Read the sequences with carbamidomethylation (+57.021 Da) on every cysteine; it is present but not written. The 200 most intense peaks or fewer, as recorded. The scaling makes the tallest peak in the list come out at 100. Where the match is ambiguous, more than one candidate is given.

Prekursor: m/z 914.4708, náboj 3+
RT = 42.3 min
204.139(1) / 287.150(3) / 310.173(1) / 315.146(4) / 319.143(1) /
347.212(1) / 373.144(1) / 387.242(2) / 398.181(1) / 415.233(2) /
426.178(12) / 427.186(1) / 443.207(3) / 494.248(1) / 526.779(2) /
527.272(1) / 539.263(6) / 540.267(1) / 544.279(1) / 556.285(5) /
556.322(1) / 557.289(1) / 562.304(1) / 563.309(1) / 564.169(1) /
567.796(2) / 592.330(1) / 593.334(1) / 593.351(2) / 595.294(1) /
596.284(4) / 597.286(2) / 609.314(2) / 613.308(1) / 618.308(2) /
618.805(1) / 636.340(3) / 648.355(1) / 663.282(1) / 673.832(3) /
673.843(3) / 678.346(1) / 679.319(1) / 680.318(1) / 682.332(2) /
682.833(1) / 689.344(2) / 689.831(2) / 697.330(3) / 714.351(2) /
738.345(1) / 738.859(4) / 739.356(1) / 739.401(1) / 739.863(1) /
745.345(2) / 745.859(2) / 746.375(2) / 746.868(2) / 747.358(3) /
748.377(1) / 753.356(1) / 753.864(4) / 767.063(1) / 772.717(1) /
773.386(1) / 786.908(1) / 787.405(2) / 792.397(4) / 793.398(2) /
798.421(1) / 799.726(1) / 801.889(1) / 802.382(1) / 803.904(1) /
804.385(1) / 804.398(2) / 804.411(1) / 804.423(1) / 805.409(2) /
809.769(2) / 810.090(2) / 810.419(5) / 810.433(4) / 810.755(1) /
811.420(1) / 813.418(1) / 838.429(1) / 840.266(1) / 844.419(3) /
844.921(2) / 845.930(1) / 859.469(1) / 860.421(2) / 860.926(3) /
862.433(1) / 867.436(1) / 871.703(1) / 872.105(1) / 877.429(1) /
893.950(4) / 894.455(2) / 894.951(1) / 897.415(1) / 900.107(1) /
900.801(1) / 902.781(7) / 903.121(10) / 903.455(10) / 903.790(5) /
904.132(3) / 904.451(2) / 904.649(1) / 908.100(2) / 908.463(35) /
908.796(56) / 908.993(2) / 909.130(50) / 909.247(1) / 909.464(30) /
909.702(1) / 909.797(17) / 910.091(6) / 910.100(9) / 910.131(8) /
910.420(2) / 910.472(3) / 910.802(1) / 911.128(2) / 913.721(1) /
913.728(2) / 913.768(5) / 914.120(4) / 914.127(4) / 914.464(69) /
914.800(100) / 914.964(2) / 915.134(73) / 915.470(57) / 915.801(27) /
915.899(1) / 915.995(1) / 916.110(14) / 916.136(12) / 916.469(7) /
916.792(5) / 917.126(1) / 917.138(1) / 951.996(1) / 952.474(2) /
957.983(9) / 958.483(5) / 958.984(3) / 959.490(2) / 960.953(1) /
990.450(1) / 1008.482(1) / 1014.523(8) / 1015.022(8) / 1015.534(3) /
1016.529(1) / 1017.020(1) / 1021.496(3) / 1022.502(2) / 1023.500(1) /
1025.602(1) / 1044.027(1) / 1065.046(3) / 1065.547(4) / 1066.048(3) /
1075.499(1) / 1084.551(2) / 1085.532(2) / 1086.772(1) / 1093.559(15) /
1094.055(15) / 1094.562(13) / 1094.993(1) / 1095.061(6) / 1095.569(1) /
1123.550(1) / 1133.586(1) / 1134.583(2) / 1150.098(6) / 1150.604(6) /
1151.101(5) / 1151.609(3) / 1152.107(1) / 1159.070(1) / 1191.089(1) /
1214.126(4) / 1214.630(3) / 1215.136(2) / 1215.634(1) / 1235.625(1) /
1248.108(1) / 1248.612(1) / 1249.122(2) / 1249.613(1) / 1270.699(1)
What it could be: {"QWQLGTIQVDYNLPERFELTYK": 0.90}
Modified residues: none; Formula: C127H189N31O37; Theoretical neutral mass: 2740.3861 Da; Mass error: +1.6 ppm; Backbone bonds with an ion: 11 of 21; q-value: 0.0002; Precursor neutral mass: 2740.391 Da; Order taken from the database: Q1-W2, Y11-N12, L13-T20, Y21-K22
Ion assignments:
mz,ion
287.150,a2+
310.173,y2+
315.146,b2+
426.178,b3-NH3+
443.207,b3+
539.263,b4-NH3+
540.267,b4-NH3+ 13C
556.285,b4+
557.289,b4+ 13C
595.294,b5-H2O+
596.284,b5-NH3+
597.286,b5-NH3+ 13C
613.308,b5+
648.355,y10++
697.330,b6-NH3+
714.351,b6+
786.908,y12++
787.405,y12++ 13C
810.419,b7-NH3+
811.420,b7-NH3+ 13C
844.419,y13++
844.921,y13++ 13C
893.950,y14++
894.455,y14++ 13C
894.951,y14++ 13C2
908.463,precursor-H2O+++
908.796,precursor-H2O+++ 13C
909.130,precursor-H2O+++ 13C2
909.464,precursor-H2O+++ 13C3
914.464,precursor+++
914.800,precursor+++ 13C
915.134,precursor+++ 13C2
915.470,precursor+++ 13C3
957.983,y15++
958.483,y15++ 13C
958.984,y15++ 13C2
959.490,y15++ 13C3
1014.523,y16++
1015.022,y16++ 13C
1065.046,y17++
1065.547,y17++ 13C
1066.048,y17++ 13C2
1084.551,y18-H2O++
1093.559,y18++
1094.055,y18++ 13C
1094.562,y18++ 13C2
1095.061,y18++ 13C3
1150.098,y19++
1150.604,y19++ 13C
1151.101,y19++ 13C2
1151.609,y19++ 13C3
1214.126,y20++
1214.630,y20++ 13C
1215.136,y20++ 13C2
1215.634,y20++ 13C3

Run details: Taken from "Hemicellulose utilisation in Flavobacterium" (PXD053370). The origin of the sample is Flavobacterium sp. F52. Sample details: material: whole cells; medium: minimal A medium with glucose. Digestion protease: trypsin. Instrument = Orbitrap Fusion.